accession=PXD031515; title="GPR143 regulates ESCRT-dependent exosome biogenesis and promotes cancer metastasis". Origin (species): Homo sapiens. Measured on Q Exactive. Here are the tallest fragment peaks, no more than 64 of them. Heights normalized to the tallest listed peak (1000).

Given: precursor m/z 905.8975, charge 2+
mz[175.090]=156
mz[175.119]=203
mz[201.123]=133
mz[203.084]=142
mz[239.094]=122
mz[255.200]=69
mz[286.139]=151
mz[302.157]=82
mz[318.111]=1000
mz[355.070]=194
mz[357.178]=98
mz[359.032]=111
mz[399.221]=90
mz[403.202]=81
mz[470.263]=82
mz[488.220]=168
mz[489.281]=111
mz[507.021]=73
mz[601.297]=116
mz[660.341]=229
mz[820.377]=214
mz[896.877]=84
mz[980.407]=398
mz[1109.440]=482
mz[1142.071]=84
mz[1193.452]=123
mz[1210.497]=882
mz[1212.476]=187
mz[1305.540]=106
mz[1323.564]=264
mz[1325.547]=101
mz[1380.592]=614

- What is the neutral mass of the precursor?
  Neutral mass: 1809.780 Da; formula: (m/z − 1.00728) × 2.

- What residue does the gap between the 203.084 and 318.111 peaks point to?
  Subtraction gives 115.027, which matches the residue mass of aspartate (D) (115.027).

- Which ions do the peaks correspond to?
  175.090  a2
175.119  y1
203.084  b2
286.139  internal DLG
318.111  b3
357.178  internal ADLG
399.221  internal DLGL
488.220  b5
489.281  y4
601.297  b6
660.341  y6
820.377  y7
896.877  prec-H2O²⁺
980.407  y8
1109.440  y9
1193.452  y10-NH3
1210.497  y10
1323.564  y11
1380.592  y12

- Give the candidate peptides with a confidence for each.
  MADLGLTEC[+57.0215]C[+57.0215]GNSNLR (prob. 0.99)